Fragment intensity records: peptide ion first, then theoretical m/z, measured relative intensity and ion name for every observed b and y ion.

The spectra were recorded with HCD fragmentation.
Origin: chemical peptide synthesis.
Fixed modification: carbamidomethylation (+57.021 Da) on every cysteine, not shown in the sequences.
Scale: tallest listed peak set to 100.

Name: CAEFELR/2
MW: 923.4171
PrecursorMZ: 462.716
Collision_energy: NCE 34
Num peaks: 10
175.1190 28 y1
232.0750 29 b2
282.6606 1 y4(2+)
288.2030 58 y2
361.1176 17 b3
417.2456 21 y3
508.1860 1 b4
564.3140 64 y4
693.3566 100 y5
764.3937 47 y6

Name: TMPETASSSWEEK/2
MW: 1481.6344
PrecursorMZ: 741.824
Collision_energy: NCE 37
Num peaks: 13
147.1128 19 y1
233.0954 6 b2
276.1554 26 y2
405.1980 21 y3
591.2773 30 y4
625.7804 14 y11(2+)
678.3093 23 y5
765.3414 33 y6
852.3734 65 y7
923.4105 34 y8
1024.4581 100 y9
1153.5007 35 y10
1250.5536 36 y11

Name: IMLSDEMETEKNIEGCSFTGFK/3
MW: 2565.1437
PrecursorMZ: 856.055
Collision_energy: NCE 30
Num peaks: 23
147.1128 20 y1
245.1318 75 b2
294.1812 8 y2
351.2027 16 y3
358.2159 11 b3
452.2504 20 y4
599.3188 7 y5
686.3508 19 y6
809.3825 9 y14(2+)
846.3815 10 y7
873.9038 8 y15(2+)
903.4029 39 y8
939.4241 16 y16(2+)
1003.9453 19 y17(2+)
1032.4456 36 y9
1061.4589 18 y18(2+)
1104.9749 68 y19(2+)
1145.5295 11 y10
1161.5168 100 y20(2+)
1227.0371 26 y21(2+)
1259.5725 18 y11
1387.6675 19 y12
1617.7577 10 y14

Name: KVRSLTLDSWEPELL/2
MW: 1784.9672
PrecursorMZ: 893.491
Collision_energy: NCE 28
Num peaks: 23
132.1019 2 y1
245.1860 23 y2
374.2286 2 y3
384.2718 3 b3
471.2813 100 y4
500.7929 1 b9(2+)
584.3879 4 b5
593.8326 5 b10(2+)
600.3239 6 y5
658.3539 24 b11(2+)
685.4355 3 b6
706.8802 9 b12(2+)
771.4016 38 b13(2+)
798.5196 5 b7
827.9436 43 b14(2+)
873.4352 2 y7
913.5466 19 b8
1000.5786 3 b9
1186.6578 12 b10
1202.5940 1 y10
1315.6780 59 y11
1315.7004 59 b11
1541.7958 2 b13

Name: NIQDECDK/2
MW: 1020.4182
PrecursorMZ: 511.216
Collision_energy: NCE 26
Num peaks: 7
147.1128 17 y1
228.1343 21 b2
397.6529 5 y6(2+)
454.1949 6 y7(2+)
551.2130 7 y4
666.2399 24 y5
794.2985 100 y6

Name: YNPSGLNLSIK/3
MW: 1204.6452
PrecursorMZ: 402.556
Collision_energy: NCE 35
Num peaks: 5
147.1128 64 y1
347.2289 30 y3
746.3468 100 b7
859.4308 28 b8
946.4629 20 b9

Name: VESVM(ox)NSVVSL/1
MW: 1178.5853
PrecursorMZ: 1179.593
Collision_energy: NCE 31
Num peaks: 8
229.1183 33 b2
316.1503 50 b3
415.2187 39 b4
562.2542 64 b5
676.2971 51 b6
763.3291 100 b7
862.3975 44 b8
961.4659 14 b9

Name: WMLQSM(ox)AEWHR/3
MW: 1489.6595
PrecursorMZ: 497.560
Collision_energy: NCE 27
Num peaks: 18
175.1190 25 y1
249.6322 3 y3(2+)
312.1779 21 y2
314.1535 2 y4(2+)
318.1271 18 b2
349.6721 3 y5(2+)
423.1898 8 y6(2+)
466.7058 19 y7(2+)
498.2572 66 y3
530.7351 24 y8(2+)
587.2771 100 y9(2+)
627.2997 21 y4
646.3018 2 b5
652.7974 72 y10(2+)
698.3369 27 y5
845.3723 4 y6
932.4043 36 y7
1060.4629 9 y8